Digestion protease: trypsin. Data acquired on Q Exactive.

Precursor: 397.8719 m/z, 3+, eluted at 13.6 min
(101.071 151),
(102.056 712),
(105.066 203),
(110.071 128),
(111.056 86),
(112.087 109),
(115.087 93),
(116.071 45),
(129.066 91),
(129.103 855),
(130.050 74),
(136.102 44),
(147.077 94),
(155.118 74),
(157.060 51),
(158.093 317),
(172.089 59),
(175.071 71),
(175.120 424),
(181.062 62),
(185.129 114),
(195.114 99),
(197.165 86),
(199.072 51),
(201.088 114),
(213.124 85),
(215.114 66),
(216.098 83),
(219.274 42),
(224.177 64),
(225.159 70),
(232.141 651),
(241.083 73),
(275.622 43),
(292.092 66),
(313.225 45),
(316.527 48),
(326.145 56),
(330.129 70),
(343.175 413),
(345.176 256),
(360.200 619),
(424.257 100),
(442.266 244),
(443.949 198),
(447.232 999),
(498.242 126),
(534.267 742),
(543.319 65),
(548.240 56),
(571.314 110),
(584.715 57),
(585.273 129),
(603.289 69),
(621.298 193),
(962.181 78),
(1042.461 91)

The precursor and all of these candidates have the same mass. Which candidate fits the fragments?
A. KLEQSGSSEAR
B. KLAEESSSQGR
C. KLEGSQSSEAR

KLAEESSSQGR (B). Matches (b and y ions) = 1 for A, 9 for B and 1 for C.

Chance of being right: 99%
Marked peaks: 447.23 y4, 534.27 y5, 102.06 imm E, 232.14 y2, 360.20 y3, 175.12 y1, 343.18 y3-NH3, 158.09 y1-NH3, 442.27 b4, 621.30 y6, 101.07 imm Q, 201.09 int(AE), 185.13 int(LA), 571.31 b5, 112.09 imm R-NH3, 424.26 b4-H2O, 147.08 int(SS-CO), 213.12 b4-NH3(2+), 216.10 int(SQ), 175.07 int(SS), 330.13 int(AEE), 225.16 b2-NH3, 603.29 y6-H2O, 215.11 y2-NH3, 543.32 a5, 224.18 b2-H2O, 172.09 y3-NH3(2+), 157.06 int(SS-H2O), 313.23 b3